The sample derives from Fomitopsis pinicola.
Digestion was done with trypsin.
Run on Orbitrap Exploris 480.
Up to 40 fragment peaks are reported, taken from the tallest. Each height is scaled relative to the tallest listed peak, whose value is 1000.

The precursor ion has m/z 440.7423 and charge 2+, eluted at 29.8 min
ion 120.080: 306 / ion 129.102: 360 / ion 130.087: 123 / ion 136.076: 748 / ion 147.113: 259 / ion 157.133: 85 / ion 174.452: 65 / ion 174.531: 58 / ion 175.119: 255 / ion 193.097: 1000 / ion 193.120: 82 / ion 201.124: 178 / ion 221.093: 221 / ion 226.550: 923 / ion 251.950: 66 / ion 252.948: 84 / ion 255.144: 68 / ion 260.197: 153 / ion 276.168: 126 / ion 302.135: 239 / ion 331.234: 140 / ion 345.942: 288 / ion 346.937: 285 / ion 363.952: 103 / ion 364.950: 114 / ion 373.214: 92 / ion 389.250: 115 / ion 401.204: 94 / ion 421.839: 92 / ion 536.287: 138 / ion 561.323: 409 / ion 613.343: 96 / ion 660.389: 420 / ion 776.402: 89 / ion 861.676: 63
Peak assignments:
y_1	147.113
y_2	260.197
y_3	331.234
y_5	561.323
y_6	660.389
b_2	221.093
y_1-18	129.102
y_1-17	130.087
a_2	193.097
internal VT	201.124
internal TEA	302.135
internal VTEA	401.204
imm Y	136.076
Leading candidate: GYVTEALK
Confidence: very strong, 99%
PTMs: none
Formula: C40H65N9O13
Backbone bonds with an ion: 5 of 7
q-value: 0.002
Source protein: Glutathione S-transferase C-terminal-like protein (FOMPIDRAFT_160129, S8ENV8)
Order taken from the database: G1-Y2, T4-E5